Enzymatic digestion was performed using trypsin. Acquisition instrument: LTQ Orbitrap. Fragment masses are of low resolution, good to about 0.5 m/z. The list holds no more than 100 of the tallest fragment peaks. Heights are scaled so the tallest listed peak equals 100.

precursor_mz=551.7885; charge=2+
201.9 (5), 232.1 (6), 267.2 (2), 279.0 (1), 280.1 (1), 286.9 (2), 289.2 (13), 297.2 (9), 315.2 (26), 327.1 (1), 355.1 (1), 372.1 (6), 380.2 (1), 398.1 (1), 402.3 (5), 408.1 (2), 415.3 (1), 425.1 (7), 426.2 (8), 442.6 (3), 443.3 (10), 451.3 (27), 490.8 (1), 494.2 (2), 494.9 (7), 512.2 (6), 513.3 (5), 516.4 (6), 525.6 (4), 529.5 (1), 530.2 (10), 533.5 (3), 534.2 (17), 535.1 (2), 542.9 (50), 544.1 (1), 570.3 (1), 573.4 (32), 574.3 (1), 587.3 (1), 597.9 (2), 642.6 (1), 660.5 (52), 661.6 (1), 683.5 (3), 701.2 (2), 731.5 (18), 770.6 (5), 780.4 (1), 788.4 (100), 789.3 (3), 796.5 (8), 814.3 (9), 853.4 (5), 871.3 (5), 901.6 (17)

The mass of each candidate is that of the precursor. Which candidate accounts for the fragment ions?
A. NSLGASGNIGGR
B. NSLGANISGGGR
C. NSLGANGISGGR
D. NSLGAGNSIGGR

A

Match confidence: probable, 90%
Peak assignments: {"201.9": "b2", "232.1": "y2", "289.2": "y3", "297.2": "b3-H2O", "315.2": "b3", "372.1": "b4", "402.3": "y4", "425.1": "b5-H2O", "426.2": "b5-NH3", "443.3": "b5", "451.3": "y10^2+", "494.9": "y11^2+", "512.2": "b6-H2O", "516.4": "y5", "530.2": "b6", "542.9": "p-H2O^2+", "573.4": "y6", "574.3": "y6 isotope", "660.5": "y7", "661.6": "y7 isotope", "683.5": "b8-H2O", "701.2": "b8", "731.5": "y8", "770.6": "y9-H2O", "788.4": "y9", "789.3": "y9 isotope", "796.5": "b9-H2O", "814.3": "b9", "853.4": "b10-H2O", "871.3": "b10", "901.6": "y10"}